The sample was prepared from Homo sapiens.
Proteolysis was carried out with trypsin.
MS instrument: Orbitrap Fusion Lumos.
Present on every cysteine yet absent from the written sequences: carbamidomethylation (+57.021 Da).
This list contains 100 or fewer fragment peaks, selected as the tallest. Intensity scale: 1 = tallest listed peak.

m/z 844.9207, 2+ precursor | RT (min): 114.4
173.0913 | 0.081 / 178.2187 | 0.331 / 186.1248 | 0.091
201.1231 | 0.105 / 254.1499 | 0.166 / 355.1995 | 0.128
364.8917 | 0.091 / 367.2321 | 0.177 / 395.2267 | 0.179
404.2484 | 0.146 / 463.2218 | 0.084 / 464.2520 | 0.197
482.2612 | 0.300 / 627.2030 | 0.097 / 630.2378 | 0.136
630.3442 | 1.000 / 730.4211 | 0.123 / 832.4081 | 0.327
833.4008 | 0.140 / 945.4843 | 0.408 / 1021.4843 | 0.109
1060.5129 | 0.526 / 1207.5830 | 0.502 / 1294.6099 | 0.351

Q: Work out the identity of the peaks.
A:
201.1231 int. LS
254.1499 a(3)
355.1995 int. PEK
367.2321 a(4)
395.2267 b(4)
404.2484 y(3)
464.2520 b(5)-18
482.2612 b(5)
630.3442 y(5)
832.4081 y(7)
945.4843 y(8)
1060.5129 y(9)
1207.5830 y(10)
1294.6099 y(11)

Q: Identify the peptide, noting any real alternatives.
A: [Gln->pyro-Glu]-QGILSFDLSDPEKEK (confident)

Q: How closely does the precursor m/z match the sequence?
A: The theoretical value, m/z 844.9225, yields a relative error of -2.2 ppm.